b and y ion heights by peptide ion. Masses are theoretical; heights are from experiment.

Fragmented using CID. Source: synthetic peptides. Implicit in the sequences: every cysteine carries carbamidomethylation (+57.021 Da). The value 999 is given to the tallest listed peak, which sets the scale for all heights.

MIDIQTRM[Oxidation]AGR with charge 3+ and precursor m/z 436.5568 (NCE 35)
152.092 : 47 = y3^2
175.119 : 250 = y1
232.140 : 79 = y2
245.132 : 66 = b2
303.178 : 368 = y3
354.185 : 71 = y6^2
360.159 : 262 = b3
418.214 : 999 = y7^2
450.213 : 31 = y4
473.243 : 28 = b4
503.246 : 53 = b8^2
532.269 : 186 = y9^2
538.765 : 113 = b9^2
567.276 : 144 = b10^2
601.301 : 53 = b5
606.314 : 176 = y5
702.349 : 93 = b6
707.362 : 17 = y6
835.420 : 3 = y7
858.450 : 2 = b7
948.504 : 14 = y8
1005.486 : 5 = b8

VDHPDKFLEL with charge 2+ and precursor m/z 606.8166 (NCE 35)
215.103 : 25 = b2
261.145 : 72 = y2
325.200 : 2 = y5^2
346.672 : 5 = b6^2
352.162 : 382 = b3
374.229 : 18 = y3
420.206 : 39 = b7^2
431.239 : 34 = y7^2
449.214 : 8 = b4
476.748 : 102 = b8^2
499.769 : 999 = y8^2
521.297 : 17 = y4
541.269 : 845 = b9^2
557.282 : 89 = y9^2
564.241 : 49 = b5
649.392 : 35 = y5
692.336 : 56 = b6
764.419 : 33 = y6
839.405 : 34 = b7
861.472 : 775 = y7
952.489 : 288 = b8
998.531 : 17 = y8
1081.531 : 45 = b9
1113.557 : 2 = y9

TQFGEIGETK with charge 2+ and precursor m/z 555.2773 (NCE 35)
230.114 : 277 = b2
248.160 : 37 = y2
274.158 : 2 = y5^2
338.679 : 3 = y6^2
367.190 : 4 = y7^2
377.182 : 93 = b3
377.203 : 93 = y3
434.203 : 79 = b4
434.225 : 79 = y4
440.724 : 16 = y8^2
504.753 : 30 = y9^2
547.309 : 316 = y5
563.246 : 13 = b5
676.330 : 55 = b6
676.351 : 55 = y6
733.352 : 216 = b7
733.373 : 216 = y7
862.394 : 45 = b8
880.441 : 999 = y8
963.442 : 19 = b9
1008.500 : 2 = y9

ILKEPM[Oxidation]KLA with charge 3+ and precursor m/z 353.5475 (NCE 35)
166.121 : 1 = y3^2
178.139 : 1 = b3^2
203.139 : 5 = y2
227.175 : 100 = b2
288.165 : 28 = y5^2
291.186 : 4 = b5^2
331.234 : 20 = y3
352.686 : 3 = y6^2
416.733 : 940 = y7^2
428.752 : 15 = b7^2
473.276 : 999 = y8^2
478.269 : 8 = y4
484.313 : 27 = b4
485.294 : 33 = b8^2
575.322 : 17 = y5
704.365 : 15 = y6

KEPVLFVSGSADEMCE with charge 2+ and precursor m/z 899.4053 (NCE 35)
258.145 : 22 = b2
308.091 : 137 = y2
355.198 : 25 = b3
439.132 : 92 = y3
454.266 : 110 = b4
479.274 : 11 = b9^2
558.308 : 20 = b11^2
567.350 : 267 = b5
568.174 : 96 = y4
680.343 : 42 = b13^2
683.201 : 80 = y5
714.419 : 377 = b6
754.238 : 136 = y6
813.487 : 769 = b7
825.879 : 999 = b15^2
841.270 : 107 = y7
957.540 : 95 = b9
985.324 : 799 = y9
1044.572 : 118 = b10
1084.392 : 413 = y10
1115.609 : 129 = b11
1230.636 : 123 = b12
1231.461 : 441 = y11
1344.545 : 214 = y12
1359.679 : 178 = b13
1443.613 : 14 = y13
1490.720 : 324 = b14
1540.666 : 208 = y14
1650.750 : 10 = b15
1669.708 : 21 = y15

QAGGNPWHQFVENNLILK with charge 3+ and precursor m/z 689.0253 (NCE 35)
200.103 : 7 = b2
257.124 : 9 = b3
260.197 : 82 = y2
314.146 : 11 = b4
373.281 : 62 = y3
422.250 : 21 = y7^2
424.694 : 36 = b8^2
428.189 : 32 = b5
471.785 : 99 = y8^2
486.365 : 49 = y4
488.723 : 23 = b9^2
525.242 : 37 = b6
545.319 : 26 = y9^2
562.257 : 30 = b10^2
600.408 : 165 = y5
609.348 : 103 = y10^2
611.791 : 41 = b11^2
676.313 : 20 = b12^2
677.878 : 684 = y11^2
711.321 : 16 = b7
714.451 : 160 = y6
733.334 : 14 = b13^2
770.917 : 22 = y12^2
790.355 : 46 = b14^2
819.444 : 999 = y13^2
843.493 : 487 = y7
846.898 : 36 = b15^2
848.380 : 16 = b8
876.465 : 56 = y14^2
903.440 : 33 = b16^2
904.976 : 34 = y15^2
933.487 : 583 = y16^2
942.562 : 297 = y8
969.005 : 55 = y17^2
976.438 : 19 = b9
1089.630 : 208 = y9
1217.689 : 68 = y10
1222.575 : 2 = b11
1351.618 : 1 = b12
1354.748 : 15 = y11

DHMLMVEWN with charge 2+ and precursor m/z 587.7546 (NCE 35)
249.112 : 1 = b4^2
253.093 : 14 = b2
319.140 : 283 = y2
364.167 : 1 = b6^2
384.134 : 18 = b3
428.688 : 26 = b7^2
448.183 : 398 = y3
497.218 : 103 = b4
521.728 : 468 = b8^2
530.241 : 116 = y8^2
547.251 : 222 = y4
628.258 : 324 = b5
678.292 : 59 = y5
727.327 : 999 = b6
791.376 : 10 = y6
856.369 : 756 = b7
922.416 : 13 = y7
1042.448 : 488 = b8
1059.475 : 1 = y8

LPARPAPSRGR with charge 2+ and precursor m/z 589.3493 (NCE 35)
175.119 : 12 = y1
211.144 : 16 = b2
232.140 : 76 = y2
282.181 : 10 = b3
370.712 : 19 = y7^2
388.242 : 22 = y3
438.282 : 431 = b4
448.762 : 34 = y8^2
473.783 : 167 = b9^2
475.274 : 32 = y4
484.281 : 64 = y9^2
532.807 : 35 = y10^2
535.335 : 61 = b5
572.326 : 999 = y5
606.372 : 94 = b6
643.363 : 10 = y6
740.416 : 497 = y7
790.457 : 45 = b8
946.558 : 131 = b9
1003.580 : 72 = b10

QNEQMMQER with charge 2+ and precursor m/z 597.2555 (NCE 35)
175.119 : 77 = y1
243.109 : 49 = b2
304.162 : 404 = y2
372.151 : 99 = b3
411.683 : 62 = y6^2
432.220 : 796 = y3
476.205 : 76 = y7^2
500.210 : 48 = b4
533.226 : 51 = y8^2
563.261 : 999 = y4
631.250 : 135 = b5
694.301 : 532 = y5
762.291 : 115 = b6
822.360 : 216 = y6
890.349 : 68 = b7
951.402 : 163 = y7
1019.392 : 89 = b8
1065.445 : 10 = y8

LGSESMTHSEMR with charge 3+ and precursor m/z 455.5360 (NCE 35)
171.113 : 63 = b2
175.119 : 6 = y1
218.105 : 2 = y3^2
258.145 : 13 = b3
261.621 : 2 = y4^2
306.159 : 58 = y2
330.150 : 18 = y5^2
380.674 : 47 = y6^2
387.187 : 130 = b4
422.187 : 9 = b8^2
435.202 : 137 = y3
446.194 : 97 = y7^2
465.703 : 10 = b9^2
474.219 : 12 = b5
489.710 : 152 = y8^2
522.234 : 43 = y4
554.232 : 55 = y9^2
595.744 : 11 = b11^2
605.260 : 5 = b6
626.258 : 999 = y11^2
659.293 : 14 = y5
706.308 : 1 = b7
760.341 : 16 = y6
843.367 : 1 = b8
891.381 : 3 = y7
930.399 : 1 = b9
978.413 : 2 = y8
1107.456 : 1 = y9

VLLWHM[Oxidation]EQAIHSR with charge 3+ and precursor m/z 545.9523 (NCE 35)
175.119 : 8 = y1
200.109 : 12 = y3^2
213.160 : 118 = b2
256.651 : 13 = y4^2
262.151 : 17 = y2
292.169 : 8 = y5^2
326.244 : 48 = b3
356.198 : 29 = y6^2
399.210 : 149 = y3
420.720 : 5 = y7^2
463.234 : 8 = b7^2
494.237 : 48 = y8^2
512.294 : 67 = y4
512.323 : 67 = b4
527.263 : 71 = b8^2
562.767 : 267 = y9^2
562.781 : 267 = b9^2
583.331 : 66 = y5
619.324 : 8 = b10^2
649.382 : 14 = b5
655.807 : 412 = y10^2
687.853 : 25 = b11^2
711.390 : 18 = y6
712.349 : 999 = y11^2
731.369 : 11 = b12^2
768.891 : 124 = y12^2
796.417 : 6 = b6
840.432 : 12 = y7
925.460 : 18 = b7
987.468 : 13 = y8
1053.519 : 2 = b8
1124.527 : 15 = y9
1124.556 : 15 = b9
1237.640 : 5 = b10

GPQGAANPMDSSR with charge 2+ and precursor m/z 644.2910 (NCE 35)
262.151 : 22 = y2
283.140 : 58 = b3
340.162 : 30 = b4
349.183 : 181 = y3
403.677 : 7 = y7^2
411.199 : 121 = b5
439.195 : 5 = y8^2
464.210 : 122 = y4
474.714 : 9 = y9^2
482.236 : 197 = b6
503.225 : 7 = y10^2
567.254 : 121 = y11^2
595.250 : 35 = y5
596.279 : 159 = b7
615.780 : 155 = y12^2
692.303 : 999 = y6
693.331 : 189 = b8
806.346 : 646 = y7
824.372 : 36 = b9
877.383 : 700 = y8
939.399 : 165 = b10
948.420 : 163 = y9
1005.442 : 495 = y10
1026.431 : 18 = b11
1113.463 : 45 = b12
1133.500 : 61 = y11

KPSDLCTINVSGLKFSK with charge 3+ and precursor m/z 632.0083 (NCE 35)
214.611 : 6 = b4^2
226.155 : 49 = b2
234.145 : 27 = y2
255.158 : 5 = y4^2
271.153 : 14 = b5^2
313.187 : 4 = b3
340.211 : 42 = y6^2
351.168 : 12 = b6^2
381.213 : 100 = y3
383.727 : 139 = y7^2
401.692 : 21 = b7^2
428.214 : 42 = b4
433.261 : 81 = y8^2
458.234 : 23 = b8^2
490.282 : 163 = y9^2
509.308 : 88 = y4
515.255 : 135 = b9^2
541.298 : 92 = b5
546.824 : 95 = y10^2
564.790 : 120 = b10^2
597.348 : 56 = y11^2
608.306 : 73 = b11^2
622.392 : 157 = y5
636.816 : 1 = b12^2
677.363 : 71 = y12^2
679.414 : 250 = y6
693.358 : 30 = b13^2
701.329 : 77 = b6
733.905 : 113 = y13^2
757.406 : 32 = b14^2
766.446 : 634 = y7
791.419 : 56 = y14^2
802.376 : 176 = b7
830.940 : 78 = b15^2
834.935 : 141 = y15^2
865.514 : 184 = y8
874.456 : 170 = b16^2
883.461 : 999 = y16^2
915.460 : 177 = b8
979.557 : 315 = y9
1029.503 : 168 = b9
1092.641 : 24 = y10
1128.572 : 34 = b10
1193.689 : 12 = y11
1215.604 : 6 = b11
1272.625 : 5 = b12
1353.719 : 3 = y12
1385.709 : 22 = b13
1466.804 : 3 = y13